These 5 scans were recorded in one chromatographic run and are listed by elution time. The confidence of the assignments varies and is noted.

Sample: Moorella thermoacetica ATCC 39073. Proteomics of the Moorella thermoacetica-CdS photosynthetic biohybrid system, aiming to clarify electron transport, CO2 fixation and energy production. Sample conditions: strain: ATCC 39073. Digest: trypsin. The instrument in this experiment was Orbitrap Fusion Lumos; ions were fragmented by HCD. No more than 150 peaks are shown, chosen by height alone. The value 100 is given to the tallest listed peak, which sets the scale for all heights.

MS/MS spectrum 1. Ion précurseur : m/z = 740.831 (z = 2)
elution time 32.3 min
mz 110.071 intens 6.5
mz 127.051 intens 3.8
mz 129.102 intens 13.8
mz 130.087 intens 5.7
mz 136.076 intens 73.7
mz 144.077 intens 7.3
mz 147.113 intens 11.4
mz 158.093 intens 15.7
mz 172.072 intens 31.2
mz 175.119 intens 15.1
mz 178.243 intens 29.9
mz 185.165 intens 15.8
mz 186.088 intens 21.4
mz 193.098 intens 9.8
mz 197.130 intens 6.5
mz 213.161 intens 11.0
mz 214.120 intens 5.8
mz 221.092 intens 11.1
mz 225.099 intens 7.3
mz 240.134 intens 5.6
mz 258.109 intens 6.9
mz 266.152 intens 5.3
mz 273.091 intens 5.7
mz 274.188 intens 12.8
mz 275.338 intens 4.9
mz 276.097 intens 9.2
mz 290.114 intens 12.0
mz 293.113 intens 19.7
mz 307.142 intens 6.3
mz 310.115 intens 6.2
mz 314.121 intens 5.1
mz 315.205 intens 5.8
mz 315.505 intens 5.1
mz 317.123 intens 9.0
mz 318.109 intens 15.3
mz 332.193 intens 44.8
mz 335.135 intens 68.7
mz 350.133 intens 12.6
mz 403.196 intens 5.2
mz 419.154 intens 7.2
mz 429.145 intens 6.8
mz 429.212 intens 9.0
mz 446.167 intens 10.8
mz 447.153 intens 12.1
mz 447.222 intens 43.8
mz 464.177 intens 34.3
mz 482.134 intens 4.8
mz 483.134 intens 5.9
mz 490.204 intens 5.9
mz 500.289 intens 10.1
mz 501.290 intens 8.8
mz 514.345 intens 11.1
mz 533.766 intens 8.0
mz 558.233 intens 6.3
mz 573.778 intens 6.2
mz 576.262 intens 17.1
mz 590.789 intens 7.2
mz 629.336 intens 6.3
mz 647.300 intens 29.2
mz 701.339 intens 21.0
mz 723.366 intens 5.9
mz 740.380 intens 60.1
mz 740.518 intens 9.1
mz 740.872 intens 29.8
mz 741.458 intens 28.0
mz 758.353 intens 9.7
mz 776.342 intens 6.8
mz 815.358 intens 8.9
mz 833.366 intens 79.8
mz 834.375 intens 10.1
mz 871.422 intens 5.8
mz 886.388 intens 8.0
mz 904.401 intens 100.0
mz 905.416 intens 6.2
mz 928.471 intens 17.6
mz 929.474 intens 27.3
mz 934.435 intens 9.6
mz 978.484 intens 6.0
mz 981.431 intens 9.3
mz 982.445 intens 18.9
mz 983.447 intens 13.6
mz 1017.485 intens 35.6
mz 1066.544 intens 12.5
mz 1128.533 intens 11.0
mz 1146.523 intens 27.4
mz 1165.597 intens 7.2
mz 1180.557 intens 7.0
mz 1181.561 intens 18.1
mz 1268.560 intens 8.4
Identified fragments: 147.113 -> y(1)+ +K | 332.193 -> y(3)+ +GQ | 447.222 -> y(4)+ +N(+0.98) | 576.262 -> y(5)+ +E | 647.300 -> y(6)+ +A | 776.342 -> y(7)+ +E | 833.366 -> y(8)+ +G | 904.401 -> y(9)+ +A | 1017.485 -> y(10)+ +I | 1146.523 -> y(11)+ +E | 172.072 -> b(2)+ +NG | 335.135 -> b(3)+ +Y | 464.177 -> b(4)+ +E | 129.102 -> y(1)-H2O+ | 130.087 -> y(1)-NH3+ | 429.212 -> y(4)-H2O+ | 815.358 -> y(8)-H2O+ | 886.388 -> y(9)-H2O+ | 317.123 -> b(3)-H2O+ | 318.109 -> b(3)-NH3+ | 446.167 -> b(4)-H2O+ | 447.153 -> b(4)-NH3+ | 144.077 -> a(2)+ | 307.142 -> a(3)+ | 158.093 -> internal GQ-CO | 186.088 -> internal GQ | 193.098 -> internal GY-CO | 221.092 -> internal GY | 258.109 -> internal AGE | 293.113 -> internal YE | 350.133 -> internal GYE | 136.076 -> imm(Y) | 834.375 -> y(8)+ 13C
Assignment: NGYEIAGEAEN(+0.98)GQK
P(correct): 0.99
Mods: deamidation on N11
Bonds covered: 11 of 13
Stretches of unproven order: N1-G2, G12-Q13

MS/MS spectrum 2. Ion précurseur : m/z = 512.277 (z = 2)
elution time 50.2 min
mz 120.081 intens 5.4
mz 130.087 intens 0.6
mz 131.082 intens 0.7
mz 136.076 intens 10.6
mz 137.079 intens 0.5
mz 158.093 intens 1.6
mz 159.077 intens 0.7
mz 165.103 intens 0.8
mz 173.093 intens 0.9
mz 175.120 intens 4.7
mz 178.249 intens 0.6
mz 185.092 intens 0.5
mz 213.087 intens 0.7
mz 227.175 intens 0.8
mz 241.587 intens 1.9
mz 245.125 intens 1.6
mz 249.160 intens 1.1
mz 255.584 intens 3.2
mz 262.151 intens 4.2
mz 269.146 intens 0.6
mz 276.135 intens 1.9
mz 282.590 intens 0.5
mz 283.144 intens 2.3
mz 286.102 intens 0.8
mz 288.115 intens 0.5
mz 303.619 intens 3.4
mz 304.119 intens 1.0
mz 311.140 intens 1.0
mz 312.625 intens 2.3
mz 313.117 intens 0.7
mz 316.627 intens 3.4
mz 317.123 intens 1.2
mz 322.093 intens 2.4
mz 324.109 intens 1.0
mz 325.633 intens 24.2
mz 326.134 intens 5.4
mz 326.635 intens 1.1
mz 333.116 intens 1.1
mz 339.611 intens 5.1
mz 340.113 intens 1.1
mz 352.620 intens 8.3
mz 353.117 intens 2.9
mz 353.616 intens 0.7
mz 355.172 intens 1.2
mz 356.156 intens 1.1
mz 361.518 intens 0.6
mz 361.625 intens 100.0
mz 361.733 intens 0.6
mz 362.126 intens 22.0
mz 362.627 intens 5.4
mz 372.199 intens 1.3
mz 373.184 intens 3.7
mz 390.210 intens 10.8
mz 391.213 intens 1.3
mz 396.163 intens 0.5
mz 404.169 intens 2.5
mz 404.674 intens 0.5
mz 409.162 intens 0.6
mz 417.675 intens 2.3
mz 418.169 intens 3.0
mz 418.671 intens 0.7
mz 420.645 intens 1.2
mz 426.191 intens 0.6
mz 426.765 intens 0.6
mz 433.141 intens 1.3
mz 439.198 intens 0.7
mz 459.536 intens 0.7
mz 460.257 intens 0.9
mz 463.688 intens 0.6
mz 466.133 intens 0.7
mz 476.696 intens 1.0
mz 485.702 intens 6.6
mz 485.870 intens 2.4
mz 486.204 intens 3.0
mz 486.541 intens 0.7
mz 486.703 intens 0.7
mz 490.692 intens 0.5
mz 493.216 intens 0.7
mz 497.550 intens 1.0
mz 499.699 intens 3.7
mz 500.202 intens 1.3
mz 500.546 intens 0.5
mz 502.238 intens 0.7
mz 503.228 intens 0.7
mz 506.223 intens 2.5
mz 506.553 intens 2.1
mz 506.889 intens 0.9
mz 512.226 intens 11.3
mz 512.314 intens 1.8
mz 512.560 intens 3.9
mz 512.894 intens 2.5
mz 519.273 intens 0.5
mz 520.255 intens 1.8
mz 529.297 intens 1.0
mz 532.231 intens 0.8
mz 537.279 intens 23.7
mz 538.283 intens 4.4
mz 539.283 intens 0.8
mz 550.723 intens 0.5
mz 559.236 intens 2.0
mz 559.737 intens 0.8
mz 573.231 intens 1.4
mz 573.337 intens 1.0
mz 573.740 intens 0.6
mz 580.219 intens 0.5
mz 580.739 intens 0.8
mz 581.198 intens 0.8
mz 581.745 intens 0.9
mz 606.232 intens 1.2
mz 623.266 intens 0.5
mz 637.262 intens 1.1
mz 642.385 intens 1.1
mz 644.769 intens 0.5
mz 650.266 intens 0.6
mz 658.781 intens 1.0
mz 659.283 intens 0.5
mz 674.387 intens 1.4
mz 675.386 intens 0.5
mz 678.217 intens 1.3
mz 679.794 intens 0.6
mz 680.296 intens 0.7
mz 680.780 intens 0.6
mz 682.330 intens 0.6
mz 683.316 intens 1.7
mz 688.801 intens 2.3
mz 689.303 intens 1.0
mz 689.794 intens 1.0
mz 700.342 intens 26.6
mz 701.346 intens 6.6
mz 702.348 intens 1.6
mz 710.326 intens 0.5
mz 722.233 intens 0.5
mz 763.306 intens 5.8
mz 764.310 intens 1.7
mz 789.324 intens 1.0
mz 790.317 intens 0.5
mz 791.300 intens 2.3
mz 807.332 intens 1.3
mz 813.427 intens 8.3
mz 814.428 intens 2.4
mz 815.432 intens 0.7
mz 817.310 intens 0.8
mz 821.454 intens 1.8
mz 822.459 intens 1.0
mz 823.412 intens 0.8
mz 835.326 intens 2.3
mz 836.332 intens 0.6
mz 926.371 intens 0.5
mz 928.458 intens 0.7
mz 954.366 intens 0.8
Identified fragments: 175.120 -> y(1)+ +R | 460.257 -> y(4)+ +AVD | 573.337 -> y(5)+ +L | 674.387 -> y(6)+ +T | 821.454 -> y(7)+ +F | 158.093 -> y(1)-NH3+ | 185.092 -> b(2)-H2O+ | 120.081 -> imm(F) | 675.386 -> y(6)+ 13C | 822.459 -> y(7)+ 13C
Assignment: TTFTLAVDR
P(correct): 0.75
Next best: something unlisted (prob. 0.25)

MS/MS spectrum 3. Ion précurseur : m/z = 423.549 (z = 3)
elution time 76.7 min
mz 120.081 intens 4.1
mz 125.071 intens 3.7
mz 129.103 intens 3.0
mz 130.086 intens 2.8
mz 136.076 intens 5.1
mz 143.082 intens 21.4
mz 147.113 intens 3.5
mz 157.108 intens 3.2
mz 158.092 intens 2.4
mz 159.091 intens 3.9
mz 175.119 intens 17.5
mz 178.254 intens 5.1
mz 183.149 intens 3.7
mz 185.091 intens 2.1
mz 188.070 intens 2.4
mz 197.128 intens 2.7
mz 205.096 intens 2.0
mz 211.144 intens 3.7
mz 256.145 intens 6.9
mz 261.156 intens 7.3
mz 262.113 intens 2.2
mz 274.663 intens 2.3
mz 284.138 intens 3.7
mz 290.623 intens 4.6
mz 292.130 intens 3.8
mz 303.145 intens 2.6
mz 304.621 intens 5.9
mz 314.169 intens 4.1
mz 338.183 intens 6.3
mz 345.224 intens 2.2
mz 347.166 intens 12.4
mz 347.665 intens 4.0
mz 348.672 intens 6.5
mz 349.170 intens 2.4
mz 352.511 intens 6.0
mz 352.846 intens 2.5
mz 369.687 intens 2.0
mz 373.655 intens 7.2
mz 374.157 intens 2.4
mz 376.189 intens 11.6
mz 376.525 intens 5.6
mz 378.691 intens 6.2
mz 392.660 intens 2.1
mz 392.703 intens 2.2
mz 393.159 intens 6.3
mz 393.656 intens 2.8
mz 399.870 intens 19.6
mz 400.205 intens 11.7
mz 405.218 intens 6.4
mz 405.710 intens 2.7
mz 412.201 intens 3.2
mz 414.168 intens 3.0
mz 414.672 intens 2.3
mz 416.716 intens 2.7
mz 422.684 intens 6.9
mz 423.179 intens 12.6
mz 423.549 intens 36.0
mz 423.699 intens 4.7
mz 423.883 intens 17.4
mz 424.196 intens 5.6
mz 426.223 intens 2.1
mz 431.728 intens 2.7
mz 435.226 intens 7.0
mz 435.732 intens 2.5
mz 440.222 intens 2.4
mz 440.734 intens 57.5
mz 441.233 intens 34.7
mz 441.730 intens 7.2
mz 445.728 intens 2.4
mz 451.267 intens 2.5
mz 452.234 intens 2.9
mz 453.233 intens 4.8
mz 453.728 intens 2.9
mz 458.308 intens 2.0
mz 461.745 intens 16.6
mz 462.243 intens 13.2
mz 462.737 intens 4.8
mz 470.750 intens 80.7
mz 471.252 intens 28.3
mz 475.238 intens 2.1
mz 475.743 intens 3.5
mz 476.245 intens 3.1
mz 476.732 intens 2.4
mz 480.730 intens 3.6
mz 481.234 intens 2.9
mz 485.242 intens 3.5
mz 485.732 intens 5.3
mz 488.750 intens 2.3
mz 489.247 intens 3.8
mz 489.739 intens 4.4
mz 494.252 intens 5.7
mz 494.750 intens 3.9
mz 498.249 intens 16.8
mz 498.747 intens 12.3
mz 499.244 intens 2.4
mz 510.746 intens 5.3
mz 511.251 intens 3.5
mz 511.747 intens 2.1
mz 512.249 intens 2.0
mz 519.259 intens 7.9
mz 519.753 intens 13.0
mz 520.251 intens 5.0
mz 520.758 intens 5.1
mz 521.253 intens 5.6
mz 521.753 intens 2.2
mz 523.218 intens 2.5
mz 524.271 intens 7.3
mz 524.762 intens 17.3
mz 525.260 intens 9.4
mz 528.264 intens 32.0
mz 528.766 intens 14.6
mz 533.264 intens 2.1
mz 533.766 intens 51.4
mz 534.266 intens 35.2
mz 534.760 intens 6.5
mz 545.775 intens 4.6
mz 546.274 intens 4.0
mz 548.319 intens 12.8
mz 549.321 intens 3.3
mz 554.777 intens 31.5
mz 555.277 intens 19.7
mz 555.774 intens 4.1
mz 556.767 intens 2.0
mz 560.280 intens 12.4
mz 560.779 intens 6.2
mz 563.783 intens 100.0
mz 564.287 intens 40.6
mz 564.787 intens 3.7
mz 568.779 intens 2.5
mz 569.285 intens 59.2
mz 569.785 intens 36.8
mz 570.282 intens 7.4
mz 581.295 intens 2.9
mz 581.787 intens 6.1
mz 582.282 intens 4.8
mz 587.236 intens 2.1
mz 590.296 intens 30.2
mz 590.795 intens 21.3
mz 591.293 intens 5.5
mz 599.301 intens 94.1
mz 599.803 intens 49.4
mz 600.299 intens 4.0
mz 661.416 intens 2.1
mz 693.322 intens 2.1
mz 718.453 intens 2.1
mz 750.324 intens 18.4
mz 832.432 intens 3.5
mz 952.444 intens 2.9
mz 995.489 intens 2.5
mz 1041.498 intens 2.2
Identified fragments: no ion series assigned
Assignment: no reliable match

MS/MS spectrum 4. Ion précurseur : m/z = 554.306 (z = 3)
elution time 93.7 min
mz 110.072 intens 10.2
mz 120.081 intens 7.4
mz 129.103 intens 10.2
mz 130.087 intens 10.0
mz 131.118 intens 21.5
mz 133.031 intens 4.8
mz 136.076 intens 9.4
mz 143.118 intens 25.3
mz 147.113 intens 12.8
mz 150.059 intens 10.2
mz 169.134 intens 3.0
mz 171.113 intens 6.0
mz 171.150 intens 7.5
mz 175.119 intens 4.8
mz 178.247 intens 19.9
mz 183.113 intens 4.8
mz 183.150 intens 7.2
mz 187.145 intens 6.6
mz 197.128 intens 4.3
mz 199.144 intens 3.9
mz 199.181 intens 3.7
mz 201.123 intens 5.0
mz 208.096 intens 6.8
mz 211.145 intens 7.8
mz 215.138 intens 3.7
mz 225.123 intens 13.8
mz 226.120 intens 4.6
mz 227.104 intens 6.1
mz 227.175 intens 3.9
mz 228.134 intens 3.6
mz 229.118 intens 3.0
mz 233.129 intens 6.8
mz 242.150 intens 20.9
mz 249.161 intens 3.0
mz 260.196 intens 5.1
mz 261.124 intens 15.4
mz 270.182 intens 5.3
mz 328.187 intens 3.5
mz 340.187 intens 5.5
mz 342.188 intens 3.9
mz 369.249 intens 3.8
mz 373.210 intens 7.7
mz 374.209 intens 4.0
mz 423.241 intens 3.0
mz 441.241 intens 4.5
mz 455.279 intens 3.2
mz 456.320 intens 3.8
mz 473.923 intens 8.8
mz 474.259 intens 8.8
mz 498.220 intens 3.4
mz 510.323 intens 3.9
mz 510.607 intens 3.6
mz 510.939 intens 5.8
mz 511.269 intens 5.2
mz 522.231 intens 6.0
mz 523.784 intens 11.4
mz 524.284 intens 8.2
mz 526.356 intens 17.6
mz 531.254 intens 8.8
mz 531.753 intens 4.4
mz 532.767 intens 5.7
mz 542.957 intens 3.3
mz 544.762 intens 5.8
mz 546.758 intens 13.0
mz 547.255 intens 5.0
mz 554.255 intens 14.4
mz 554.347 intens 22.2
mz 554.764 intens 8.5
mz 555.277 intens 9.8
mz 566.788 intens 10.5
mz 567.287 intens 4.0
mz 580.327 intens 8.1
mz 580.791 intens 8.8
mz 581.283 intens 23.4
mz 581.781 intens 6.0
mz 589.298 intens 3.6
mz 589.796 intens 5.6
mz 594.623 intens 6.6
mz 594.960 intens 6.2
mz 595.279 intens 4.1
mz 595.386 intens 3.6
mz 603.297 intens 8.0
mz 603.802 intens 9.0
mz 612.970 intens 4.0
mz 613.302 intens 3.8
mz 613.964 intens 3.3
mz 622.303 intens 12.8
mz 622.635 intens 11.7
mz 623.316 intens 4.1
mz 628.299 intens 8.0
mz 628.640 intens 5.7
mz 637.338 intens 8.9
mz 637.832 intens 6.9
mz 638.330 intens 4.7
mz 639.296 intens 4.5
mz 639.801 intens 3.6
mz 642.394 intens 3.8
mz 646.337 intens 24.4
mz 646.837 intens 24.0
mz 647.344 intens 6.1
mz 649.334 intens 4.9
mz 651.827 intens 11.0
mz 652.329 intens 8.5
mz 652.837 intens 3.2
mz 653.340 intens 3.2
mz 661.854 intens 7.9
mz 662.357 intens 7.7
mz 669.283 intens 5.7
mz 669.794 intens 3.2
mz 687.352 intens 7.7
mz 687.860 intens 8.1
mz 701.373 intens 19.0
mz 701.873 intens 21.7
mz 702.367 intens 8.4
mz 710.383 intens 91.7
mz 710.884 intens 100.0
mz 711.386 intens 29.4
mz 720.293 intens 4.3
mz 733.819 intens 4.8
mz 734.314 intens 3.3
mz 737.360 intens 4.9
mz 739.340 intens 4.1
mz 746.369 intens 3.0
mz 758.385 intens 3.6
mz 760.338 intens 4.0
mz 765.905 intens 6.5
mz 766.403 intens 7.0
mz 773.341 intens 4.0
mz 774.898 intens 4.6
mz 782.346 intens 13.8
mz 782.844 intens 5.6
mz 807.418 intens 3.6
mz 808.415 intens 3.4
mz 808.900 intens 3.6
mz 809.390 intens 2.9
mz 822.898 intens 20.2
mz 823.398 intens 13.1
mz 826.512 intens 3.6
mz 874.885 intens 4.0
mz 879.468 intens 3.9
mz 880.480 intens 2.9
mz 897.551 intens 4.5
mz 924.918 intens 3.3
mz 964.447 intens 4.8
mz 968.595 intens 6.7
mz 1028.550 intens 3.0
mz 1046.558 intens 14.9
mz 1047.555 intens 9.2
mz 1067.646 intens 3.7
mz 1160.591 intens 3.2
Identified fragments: 147.113 -> y(1)+ +K | 260.196 -> y(2)+ +L | 456.320 -> y(4)+ +PV | 807.418 -> y(7)+ +AE(+37.95)L | 1046.558 -> y(10)+ +PAA | 523.784 -> y(10)++ | 580.327 -> y(11)++ +I | 661.854 -> y(12)++ +Y | 710.383 -> y(13)++ +P | 473.923 -> y(13)+++ | 242.150 -> b(2)+ +LQ | 129.103 -> y(1)-H2O+ | 130.087 -> y(1)-NH3+ | 1028.550 -> y(10)-H2O+ | 701.373 -> y(13)-H2O++ | 701.873 -> y(13)-NH3++ | 765.905 -> y(14)-NH3++ | 225.123 -> b(2)-NH3+ | 766.403 -> b(7)-NH3+ | 374.209 -> internal PYI | 136.076 -> imm(Y) | 474.259 -> y(13)+++ 13C | 524.284 -> y(10)++ 13C | 662.357 -> y(12)++ 13C | 710.884 -> y(13)++ 13C | 711.386 -> y(13)++ 13C2 | 808.415 -> y(7)+ 13C | 1047.555 -> y(10)+ 13C
Assignment: LQPYIPAAAELPVLK with a calcium ion in place of two protons (+37.947 Da); the site is not settled
P(correct): 0.90

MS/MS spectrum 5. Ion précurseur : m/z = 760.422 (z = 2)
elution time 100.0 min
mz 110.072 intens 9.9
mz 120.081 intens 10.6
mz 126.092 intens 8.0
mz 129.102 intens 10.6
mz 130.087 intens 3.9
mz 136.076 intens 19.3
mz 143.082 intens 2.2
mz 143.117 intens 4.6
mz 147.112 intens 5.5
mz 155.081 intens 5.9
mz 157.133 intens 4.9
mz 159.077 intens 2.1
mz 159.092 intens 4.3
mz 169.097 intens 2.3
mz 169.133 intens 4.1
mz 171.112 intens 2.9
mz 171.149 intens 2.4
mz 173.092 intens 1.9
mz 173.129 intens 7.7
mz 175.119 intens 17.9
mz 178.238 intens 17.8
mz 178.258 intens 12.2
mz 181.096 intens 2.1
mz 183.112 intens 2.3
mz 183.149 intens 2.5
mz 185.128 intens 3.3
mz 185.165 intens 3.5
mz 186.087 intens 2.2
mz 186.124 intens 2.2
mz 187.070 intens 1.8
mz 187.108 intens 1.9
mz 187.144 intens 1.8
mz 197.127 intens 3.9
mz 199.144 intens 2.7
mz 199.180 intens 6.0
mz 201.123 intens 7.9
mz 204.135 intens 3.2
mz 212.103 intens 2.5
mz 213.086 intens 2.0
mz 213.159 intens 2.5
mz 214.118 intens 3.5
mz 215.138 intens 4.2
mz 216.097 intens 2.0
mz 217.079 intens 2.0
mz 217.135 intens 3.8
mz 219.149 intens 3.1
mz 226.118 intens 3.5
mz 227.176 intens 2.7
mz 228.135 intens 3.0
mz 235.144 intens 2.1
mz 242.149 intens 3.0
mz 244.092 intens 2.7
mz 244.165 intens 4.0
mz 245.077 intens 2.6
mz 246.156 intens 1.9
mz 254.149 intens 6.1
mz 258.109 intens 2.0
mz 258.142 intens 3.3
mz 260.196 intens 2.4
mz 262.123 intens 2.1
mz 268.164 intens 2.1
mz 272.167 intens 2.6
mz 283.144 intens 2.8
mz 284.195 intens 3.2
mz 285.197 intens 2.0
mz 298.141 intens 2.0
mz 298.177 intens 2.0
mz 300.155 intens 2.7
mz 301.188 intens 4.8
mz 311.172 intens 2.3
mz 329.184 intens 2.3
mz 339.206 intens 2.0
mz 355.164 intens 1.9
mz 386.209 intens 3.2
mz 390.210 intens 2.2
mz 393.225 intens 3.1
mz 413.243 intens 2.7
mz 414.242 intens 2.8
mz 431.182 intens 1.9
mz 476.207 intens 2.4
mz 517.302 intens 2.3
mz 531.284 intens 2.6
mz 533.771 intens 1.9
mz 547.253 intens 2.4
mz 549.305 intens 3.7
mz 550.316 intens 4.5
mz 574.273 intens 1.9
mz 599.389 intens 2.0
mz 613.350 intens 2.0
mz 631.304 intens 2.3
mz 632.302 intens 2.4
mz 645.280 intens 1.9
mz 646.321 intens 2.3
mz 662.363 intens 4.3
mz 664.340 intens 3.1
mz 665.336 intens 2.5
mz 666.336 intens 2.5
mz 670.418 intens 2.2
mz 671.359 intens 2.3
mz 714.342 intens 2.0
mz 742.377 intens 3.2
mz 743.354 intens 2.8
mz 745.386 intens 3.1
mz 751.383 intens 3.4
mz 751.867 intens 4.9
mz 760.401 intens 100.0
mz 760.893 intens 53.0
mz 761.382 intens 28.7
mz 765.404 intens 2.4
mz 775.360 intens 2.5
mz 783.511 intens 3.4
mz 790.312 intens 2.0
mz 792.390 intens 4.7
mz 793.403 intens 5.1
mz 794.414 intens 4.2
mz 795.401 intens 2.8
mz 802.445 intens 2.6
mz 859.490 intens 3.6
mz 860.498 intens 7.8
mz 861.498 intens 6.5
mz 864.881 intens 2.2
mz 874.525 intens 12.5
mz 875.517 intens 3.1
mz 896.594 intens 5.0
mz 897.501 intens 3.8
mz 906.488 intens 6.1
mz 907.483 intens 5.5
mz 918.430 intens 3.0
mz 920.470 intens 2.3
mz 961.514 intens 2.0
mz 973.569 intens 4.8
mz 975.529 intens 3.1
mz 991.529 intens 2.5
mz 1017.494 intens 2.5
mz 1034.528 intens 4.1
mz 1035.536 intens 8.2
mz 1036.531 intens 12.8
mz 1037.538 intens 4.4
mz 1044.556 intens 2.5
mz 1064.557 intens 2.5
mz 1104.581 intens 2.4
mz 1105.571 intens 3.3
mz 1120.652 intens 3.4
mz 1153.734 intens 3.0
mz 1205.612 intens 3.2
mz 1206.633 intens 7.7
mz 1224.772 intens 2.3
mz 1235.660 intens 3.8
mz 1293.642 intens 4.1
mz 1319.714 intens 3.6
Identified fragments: 175.119 -> y(1)+ +R | 272.167 -> y(2)+ +P | 386.209 -> y(3)+ +N | 662.363 -> y(5)+ +LY | 874.525 -> y(7)+ +LV | 973.569 -> y(8)+ +V | 1120.652 -> y(9)+ +F | 1235.660 -> y(10)+ +D | 143.082 -> b(2)+ +AA | 214.118 -> b(3)+ +A | 547.253 -> b(6)+ +ADF | 646.321 -> b(7)+ +V | 186.124 -> a(3)+ | 120.081 -> imm(F) | 136.076 -> imm(Y)
Assignment: AAAADFVLVLYNPR
P(correct): 0.99
Mods: none
Bonds covered: 10 of 13
Stretches of unproven order: L8-V9, L10-Y11